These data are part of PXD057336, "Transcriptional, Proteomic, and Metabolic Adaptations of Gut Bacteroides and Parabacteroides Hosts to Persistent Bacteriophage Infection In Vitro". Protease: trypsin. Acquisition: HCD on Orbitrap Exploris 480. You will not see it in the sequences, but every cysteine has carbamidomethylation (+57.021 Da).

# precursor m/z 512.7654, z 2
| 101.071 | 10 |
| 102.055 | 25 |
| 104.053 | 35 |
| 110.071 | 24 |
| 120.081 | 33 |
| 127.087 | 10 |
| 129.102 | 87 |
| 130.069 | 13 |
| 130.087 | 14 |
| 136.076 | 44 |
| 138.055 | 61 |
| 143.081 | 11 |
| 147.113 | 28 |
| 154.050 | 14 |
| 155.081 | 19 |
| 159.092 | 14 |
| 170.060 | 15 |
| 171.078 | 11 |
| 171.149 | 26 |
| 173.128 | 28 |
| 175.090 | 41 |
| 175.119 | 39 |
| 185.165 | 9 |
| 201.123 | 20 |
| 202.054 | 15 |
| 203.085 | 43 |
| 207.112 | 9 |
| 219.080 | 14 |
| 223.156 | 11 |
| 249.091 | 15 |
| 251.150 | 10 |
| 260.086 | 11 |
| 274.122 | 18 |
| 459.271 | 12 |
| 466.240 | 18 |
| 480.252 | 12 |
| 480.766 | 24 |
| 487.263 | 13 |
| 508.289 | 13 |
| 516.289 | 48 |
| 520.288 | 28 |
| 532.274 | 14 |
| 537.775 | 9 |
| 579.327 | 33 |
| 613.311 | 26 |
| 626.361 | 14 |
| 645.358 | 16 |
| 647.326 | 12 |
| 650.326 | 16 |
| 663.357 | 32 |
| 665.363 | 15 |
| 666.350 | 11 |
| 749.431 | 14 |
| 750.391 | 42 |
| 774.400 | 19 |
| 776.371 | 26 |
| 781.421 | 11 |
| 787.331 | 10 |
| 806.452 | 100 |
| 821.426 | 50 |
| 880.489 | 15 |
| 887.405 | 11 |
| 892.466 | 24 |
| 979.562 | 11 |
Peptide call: AM(ox)GGIAYGLR (prob. 99%)
Calculated monoisotopic mass: 1023.5172 Da
Matched intensity: 23%
Cleavages seen: 5 of 9
Observed mass: 1023.516 Da
Order taken from the database: A1-M2, G4-I5, Y7-L9
Peak annotations:
| 101.071 | 10 | ?
| 102.055 | 25 | ?
| 104.053 | 35 | immonium M
| 110.071 | 24 | ?
| 120.081 | 33 | ?
| 127.087 | 10 | ?
| 129.102 | 87 | ?
| 130.069 | 13 | ?
| 130.087 | 14 | ?
| 136.076 | 44 | immonium Y
| 138.055 | 61 | ?
| 143.081 | 11 | ?
| 147.113 | 28 | ?
| 154.050 | 14 | ?
| 155.081 | 19 | b2-CH4SO
| 159.092 | 14 | ?
| 170.060 | 15 | ?
| 171.078 | 11 | ?
| 171.149 | 26 | ?
| 173.128 | 28 | ?
| 175.090 | 41 | ?
| 175.119 | 39 | y1
| 185.165 | 9 | ?
| 201.123 | 20 | ?
| 202.054 | 15 | ?
| 203.085 | 43 | ?
| 207.112 | 9 | ?
| 219.080 | 14 | b2
| 223.156 | 11 | ?
| 249.091 | 15 | ?
| 251.150 | 10 | ?
| 260.086 | 11 | ?
| 274.122 | 18 | ?
| 459.271 | 12 | ?
| 466.240 | 18 | ?
| 480.252 | 12 | ?
| 480.766 | 24 | p-CH4SO(2+)
| 487.263 | 13 | ?
| 508.289 | 13 | y4
| 516.289 | 48 | ?
| 520.288 | 28 | ?
| 532.274 | 14 | ?
| 537.775 | 9 | ?
| 579.327 | 33 | y5
| 613.311 | 26 | ?
| 626.361 | 14 | ?
| 645.358 | 16 | ?
| 647.326 | 12 | ?
| 650.326 | 16 | ?
| 663.357 | 32 | ?
| 665.363 | 15 | ?
| 666.350 | 11 | ?
| 749.431 | 14 | y7
| 750.391 | 42 | ?
| 774.400 | 19 | ?
| 776.371 | 26 | ?
| 781.421 | 11 | ?
| 787.331 | 10 | ?
| 806.452 | 100 | y8
| 821.426 | 50 | ?
| 880.489 | 15 | ?
| 887.405 | 11 | ?
| 892.466 | 24 | ?
| 979.562 | 11 | ?
Probable second peptide in the scan: MAASFGGGIGR, 2+, precursor 512.26. Ions: 203.085 -> b2, 274.122 -> b3, 459.271 -> y5, 516.289 -> y6, 663.357 -> y7, 750.391 -> y8, 821.426 -> y9, 892.466 -> y10